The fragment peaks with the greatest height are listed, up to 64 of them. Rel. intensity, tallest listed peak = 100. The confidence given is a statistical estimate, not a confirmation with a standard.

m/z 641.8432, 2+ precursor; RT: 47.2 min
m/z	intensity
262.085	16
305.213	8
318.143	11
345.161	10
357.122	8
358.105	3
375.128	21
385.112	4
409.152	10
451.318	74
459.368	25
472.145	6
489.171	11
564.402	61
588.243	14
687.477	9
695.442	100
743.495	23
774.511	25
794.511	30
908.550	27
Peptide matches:
#1 NEMNVMLK(tmtpro) | 99%
Mods: a TMTpro tag on K8; Formula: C48[13C]7H96N12[15N]2O16S2; Matched intensity: 73%; Bonds covered: 5 of 7; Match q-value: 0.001; Protein match: Inositol monophosphatase 1 (IMPA1, P29218); Organism: Homo sapiens; Order not shown by the fragments: N1-M3
Identified fragments: 305.213 whole tag, 357.122 b3-H2O+, 358.105 b3-NH3+, 375.128 b3+, 451.318 y1+, 472.145 b4-NH3+, 489.171 b4+, 564.402 y2+, 588.243 b5+, 695.442 y3+, 794.511 y4+, 908.550 y5+

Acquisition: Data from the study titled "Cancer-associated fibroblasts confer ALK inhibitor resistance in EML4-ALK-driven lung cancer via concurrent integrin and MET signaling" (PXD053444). Source organism: Homo sapiens. Conditions of this sample: run type: fraction series; extract: whole proteome (no phospho-enrichment); tmt channels: vehicle (DMSO) or ALK inhibitor (AL1), monoculture or coculture with fibroblasts, 4 replicates each; fraction: 10. Protease for the digest: trypsin. These spectra were measured on Q Exactive.